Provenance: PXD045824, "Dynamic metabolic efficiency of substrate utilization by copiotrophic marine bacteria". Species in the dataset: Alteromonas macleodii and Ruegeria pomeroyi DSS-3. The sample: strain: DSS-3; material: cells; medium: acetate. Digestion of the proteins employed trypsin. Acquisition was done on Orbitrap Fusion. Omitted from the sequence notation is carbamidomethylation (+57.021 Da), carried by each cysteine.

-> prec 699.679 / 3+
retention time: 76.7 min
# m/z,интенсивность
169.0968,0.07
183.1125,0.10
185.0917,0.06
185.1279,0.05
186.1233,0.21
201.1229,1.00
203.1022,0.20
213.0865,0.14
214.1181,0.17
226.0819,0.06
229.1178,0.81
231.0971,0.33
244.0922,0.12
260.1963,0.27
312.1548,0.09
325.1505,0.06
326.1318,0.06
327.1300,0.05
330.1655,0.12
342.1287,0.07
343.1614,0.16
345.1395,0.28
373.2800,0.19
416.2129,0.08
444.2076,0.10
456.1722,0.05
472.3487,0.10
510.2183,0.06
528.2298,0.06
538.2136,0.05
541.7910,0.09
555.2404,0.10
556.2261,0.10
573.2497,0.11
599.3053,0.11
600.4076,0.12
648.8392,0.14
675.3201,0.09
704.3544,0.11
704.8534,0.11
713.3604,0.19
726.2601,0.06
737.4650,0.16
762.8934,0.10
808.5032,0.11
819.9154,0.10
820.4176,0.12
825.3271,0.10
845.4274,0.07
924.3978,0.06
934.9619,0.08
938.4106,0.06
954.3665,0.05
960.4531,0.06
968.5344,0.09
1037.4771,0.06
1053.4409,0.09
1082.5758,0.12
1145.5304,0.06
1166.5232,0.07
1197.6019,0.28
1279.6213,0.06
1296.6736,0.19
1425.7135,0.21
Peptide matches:
  VETENVEVDNCAHQVLLK | 0.99
Theoretical neutral mass: 2096.0208 Da
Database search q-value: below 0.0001
What each peak is:
201.1229,a2+
229.1178,b2+
231.0971,internal-ET
1197.6019,y10+
345.1395,internal-TEN
260.1963,y2+
1425.7135,y12+
186.1233,internal-NV-CO
203.1022,internal-ET-CO
373.2800,y3+
1296.6736,y11+
713.3604,y12++
214.1181,internal-NV
343.1614,internal-ENV
737.4650,y6+
648.8392,y11++
213.0865,internal-ET-H2O
330.1655,b3+
820.4176,y14++ isotope
244.0922,internal-EN
1082.5758,y9+
600.4076,y5+
599.3053,y10++
808.5032,y7+
704.8534,y12-NH3++
573.2497,b5+
704.3544,y12-H2O++
472.3487,y4+
444.2076,internal-TENV
556.2261,b5-NH3+
555.2404,b5-H2O+
819.9154,y14++
762.8934,y13++
968.5344,y8+
312.1548,b3-H2O+
541.7910,y9++
934.9619,y16++
226.0819,internal-EN-H2O
325.1505,internal-ENV-H2O
327.1300,internal-TEN-H2O